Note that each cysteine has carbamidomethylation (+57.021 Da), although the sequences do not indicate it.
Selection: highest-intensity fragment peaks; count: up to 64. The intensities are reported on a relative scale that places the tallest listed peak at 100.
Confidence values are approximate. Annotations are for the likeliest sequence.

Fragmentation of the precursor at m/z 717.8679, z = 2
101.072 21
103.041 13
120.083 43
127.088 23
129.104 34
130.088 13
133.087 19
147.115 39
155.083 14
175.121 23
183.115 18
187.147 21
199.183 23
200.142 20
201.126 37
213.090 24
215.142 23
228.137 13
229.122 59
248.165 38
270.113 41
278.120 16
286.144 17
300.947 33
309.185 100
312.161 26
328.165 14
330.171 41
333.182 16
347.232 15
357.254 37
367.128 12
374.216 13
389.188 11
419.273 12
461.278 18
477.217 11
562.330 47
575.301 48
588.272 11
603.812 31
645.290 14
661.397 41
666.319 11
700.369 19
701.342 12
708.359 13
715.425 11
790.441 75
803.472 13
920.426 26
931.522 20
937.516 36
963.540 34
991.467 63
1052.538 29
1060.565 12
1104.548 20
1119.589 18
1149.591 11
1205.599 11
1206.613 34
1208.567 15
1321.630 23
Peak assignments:
* 147.115 = y1+ +K
* 248.165 = y2+ +T
* 347.232 = y3+ +V
* 461.278 = y4+ +N
* 562.330 = y5+ +T
* 661.397 = y6+ +V
* 790.441 = y7+ +E
* 937.516 = y8+ +F
* 1052.538 = y9+ +D
* 1149.591 = y10+ +P
* 575.301 = y10++
* 1206.613 = y11+ +G
* 603.812 = y11++
* 1321.630 = y12+ +D
* 229.122 = b2+ +LD
* 286.144 = b3+ +G
* 645.290 = b6+ +PDF
* 129.104 = y1-H2O+
* 130.088 = y1-NH3+
* 201.126 = a2+
* 127.088 = int GP-CO
* 155.083 = int GP
* 213.090 = int PD
* 270.113 = int DGP
* 312.161 = int EVT-H2O
* 330.171 = int EVT
* 588.272 = int PDFEV
* 120.083 = imm F
Ranked matches:
1. LDGPDFEVTNVTK 99%
Mods: none
Calculated mass: 1433.7038 Da
Precursor mass error: +12.1 ppm
Share of listed intensity explained: 54%
Cleavages seen: 12 of 12
Observed mass: 1433.721 Da

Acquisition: Experimental condition: material: bacterial cells; medium: meat simulation medium; time: exponential growth phase. Proteins were proteolysed with trypsin. The instrument was Q Exactive HF-X, and the fragmentation method was HCD.